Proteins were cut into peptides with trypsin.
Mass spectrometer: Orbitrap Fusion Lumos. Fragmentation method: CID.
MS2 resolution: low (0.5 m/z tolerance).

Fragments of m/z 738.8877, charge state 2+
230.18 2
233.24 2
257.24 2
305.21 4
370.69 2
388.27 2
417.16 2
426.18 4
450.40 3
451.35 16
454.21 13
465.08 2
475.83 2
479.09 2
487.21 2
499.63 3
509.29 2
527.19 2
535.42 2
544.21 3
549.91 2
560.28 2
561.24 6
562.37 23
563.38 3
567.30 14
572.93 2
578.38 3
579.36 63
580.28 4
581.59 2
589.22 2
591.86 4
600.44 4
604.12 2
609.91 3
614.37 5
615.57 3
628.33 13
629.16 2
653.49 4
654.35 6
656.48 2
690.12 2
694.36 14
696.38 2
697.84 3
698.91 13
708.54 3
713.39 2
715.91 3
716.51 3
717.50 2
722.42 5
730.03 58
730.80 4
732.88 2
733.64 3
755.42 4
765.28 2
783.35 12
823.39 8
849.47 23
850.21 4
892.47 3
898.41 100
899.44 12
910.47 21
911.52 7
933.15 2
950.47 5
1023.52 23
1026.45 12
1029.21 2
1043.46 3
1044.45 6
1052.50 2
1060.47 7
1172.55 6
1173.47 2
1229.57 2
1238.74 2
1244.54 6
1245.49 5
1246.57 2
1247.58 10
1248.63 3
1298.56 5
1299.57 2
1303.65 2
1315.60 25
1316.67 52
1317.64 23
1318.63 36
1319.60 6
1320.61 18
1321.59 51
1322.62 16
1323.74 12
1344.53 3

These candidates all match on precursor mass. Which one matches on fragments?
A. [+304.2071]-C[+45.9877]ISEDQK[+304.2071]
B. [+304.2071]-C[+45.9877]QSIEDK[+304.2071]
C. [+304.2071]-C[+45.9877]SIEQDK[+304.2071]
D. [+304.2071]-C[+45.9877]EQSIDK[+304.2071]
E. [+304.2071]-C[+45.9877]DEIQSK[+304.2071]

It is A, [+304.2071]-C[+45.9877]ISEDQK[+304.2071]. b and y ions matched to peaks: 12 for A, 5 for B, 9 for C, 5 for D and 5 for E.

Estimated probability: 99%
Marked peaks: 426.18 = a1 | 451.35 = y1 | 454.21 = b1 | 562.37 = y2-17 | 563.38 = y2-17 13C | 567.30 = b2 | 579.36 = y2 | 580.28 = y2 13C | 654.35 = b3 | 694.36 = y3 | 730.03 = precursor-18^2+ | 783.35 = b4 | 823.39 = y4 | 892.47 = y5-18 | 898.41 = b5 | 899.44 = b5 13C | 910.47 = y5 | 911.52 = y5 13C | 1023.52 = y6 | 1026.45 = b6